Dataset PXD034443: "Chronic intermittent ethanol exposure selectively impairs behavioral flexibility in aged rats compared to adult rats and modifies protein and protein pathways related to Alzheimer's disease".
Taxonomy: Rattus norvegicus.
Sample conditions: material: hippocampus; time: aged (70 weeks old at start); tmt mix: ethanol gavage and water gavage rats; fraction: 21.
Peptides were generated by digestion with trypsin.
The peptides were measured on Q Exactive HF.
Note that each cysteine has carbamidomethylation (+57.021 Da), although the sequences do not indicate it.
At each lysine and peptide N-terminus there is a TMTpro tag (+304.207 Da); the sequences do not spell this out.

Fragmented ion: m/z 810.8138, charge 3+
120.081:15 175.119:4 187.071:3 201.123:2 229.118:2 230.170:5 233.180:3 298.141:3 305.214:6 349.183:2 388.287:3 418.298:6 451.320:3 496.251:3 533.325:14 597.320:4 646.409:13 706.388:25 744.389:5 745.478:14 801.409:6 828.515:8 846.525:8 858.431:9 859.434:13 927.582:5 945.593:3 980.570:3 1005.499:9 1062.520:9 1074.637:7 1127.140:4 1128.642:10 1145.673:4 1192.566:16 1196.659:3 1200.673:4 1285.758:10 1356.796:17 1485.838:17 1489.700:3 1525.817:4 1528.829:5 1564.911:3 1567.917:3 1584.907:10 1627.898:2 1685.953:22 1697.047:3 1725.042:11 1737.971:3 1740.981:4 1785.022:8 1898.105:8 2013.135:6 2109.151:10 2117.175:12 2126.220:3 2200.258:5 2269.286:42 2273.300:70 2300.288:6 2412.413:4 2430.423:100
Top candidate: LDLVTVEAFKPIFSSR [99%]
Formula: C101[13C]14H186N22[15N]4O30; Error: +0.7 ppm; Explained intensity: 54%; Precursor neutral mass: 2429.420 Da
Fragment matches: imm F (120.08) | y1+ (175.12) | intact tag (305.21) | y3+ (349.18) | b1+ (418.30) | y4+ (496.25) | b2+ (533.33) | b3+ (646.41) | y6+ (706.39) | b4+ (745.48) | b5-H2O+ (828.52) | b5+ (846.53) | b6-H2O+ (927.58) | b6+ (945.59) | b7+ (1074.64) | b8+ (1145.67) | y8+ (1285.76) | y9+ (1356.80) | y10+ (1485.84) | y11+ (1584.91) | y12+ (1685.95) | a10+ (1697.05) | b10+ (1725.04) | y13+ (1785.02) | y14+ (1898.11) | y15+ (2013.14) | parent+ (2430.42)